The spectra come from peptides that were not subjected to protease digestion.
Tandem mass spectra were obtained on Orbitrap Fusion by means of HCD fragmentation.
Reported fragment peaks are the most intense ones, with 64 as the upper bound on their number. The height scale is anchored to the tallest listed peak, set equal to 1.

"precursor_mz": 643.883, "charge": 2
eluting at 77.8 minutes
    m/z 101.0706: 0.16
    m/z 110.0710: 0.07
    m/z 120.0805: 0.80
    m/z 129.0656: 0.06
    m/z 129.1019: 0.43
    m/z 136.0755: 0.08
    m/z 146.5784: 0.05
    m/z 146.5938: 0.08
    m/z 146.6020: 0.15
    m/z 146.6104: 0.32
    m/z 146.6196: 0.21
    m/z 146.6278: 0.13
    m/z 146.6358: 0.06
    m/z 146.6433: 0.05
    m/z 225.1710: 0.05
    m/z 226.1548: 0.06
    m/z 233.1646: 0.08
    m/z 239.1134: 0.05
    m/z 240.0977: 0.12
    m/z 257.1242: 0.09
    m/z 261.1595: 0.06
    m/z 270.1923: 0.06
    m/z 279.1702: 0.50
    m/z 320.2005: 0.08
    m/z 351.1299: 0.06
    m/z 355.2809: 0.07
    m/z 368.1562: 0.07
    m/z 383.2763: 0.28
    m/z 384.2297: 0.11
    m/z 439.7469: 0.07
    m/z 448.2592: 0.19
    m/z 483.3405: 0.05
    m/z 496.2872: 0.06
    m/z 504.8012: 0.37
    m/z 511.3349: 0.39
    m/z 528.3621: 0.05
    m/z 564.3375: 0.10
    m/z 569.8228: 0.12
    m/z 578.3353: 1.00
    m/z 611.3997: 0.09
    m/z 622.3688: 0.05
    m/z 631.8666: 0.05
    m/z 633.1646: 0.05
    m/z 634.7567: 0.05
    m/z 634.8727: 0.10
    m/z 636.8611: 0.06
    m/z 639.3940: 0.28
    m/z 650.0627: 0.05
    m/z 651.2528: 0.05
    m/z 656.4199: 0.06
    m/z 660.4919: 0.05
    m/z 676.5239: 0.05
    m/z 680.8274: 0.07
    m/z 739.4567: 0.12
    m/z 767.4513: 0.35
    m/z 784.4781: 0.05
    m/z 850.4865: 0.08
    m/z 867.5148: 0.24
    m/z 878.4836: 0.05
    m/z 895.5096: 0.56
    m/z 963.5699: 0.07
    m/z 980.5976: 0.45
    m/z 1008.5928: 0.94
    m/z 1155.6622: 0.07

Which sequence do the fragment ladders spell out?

With m/z 643.883 and charge 2+, the precursor has a neutral mass of 1285.751 Da.

The b ions, taken from the N-terminus, build up from a proton (1.007):
b2 270.1923: +269.1850 = a gap that may be L/I + R (this step gives no order)
b3 383.2763: +113.0840 = L/I
b4 511.3349: +128.0586 = Q
b5 639.3940: +128.0591 = Q
b6 767.4513: +128.0573 = Q
b7 895.5096: +128.0583 = Q
b8 1008.5928: +113.0832 = L/I
b9 1155.6622: +147.0694 = F
From the last b ion to the whole peptide (MH+, less water): 113.09 = L/I

What the steps support is [269.1850]LQQQQLFL; they leave the rest open. L stands for leucine or isoleucine, which have the same mass.

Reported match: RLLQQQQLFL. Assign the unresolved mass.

269.1850: RL, 269.185 by calculation
Whole peptide: calculated 1285.751 Da, measured 1285.751.

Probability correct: 99%
Explained peaks:
imm Q: 101.0706
imm F: 120.0805
internal-QQ: 257.1242
y2-H2O: 261.1595
b2: 270.1923
y2: 279.1702
b5++: 320.2005
a3: 355.2809
b3: 383.2763
b6++: 384.2297
b7-NH3++: 439.7469
b7++: 448.2592
a4: 483.3405
b8-NH3++: 496.2872
b8++: 504.8012
b4: 511.3349
b9-NH3++: 569.8228
b9++: 578.3353
a5: 611.3997
b5-NH3: 622.3688
parent-H2O++: 634.8727
b5: 639.3940
a6: 739.4567
b6: 767.4513
a7: 867.5148
b7-NH3: 878.4836
b7: 895.5096
a8: 980.5976
b8: 1008.5928
b9: 1155.6622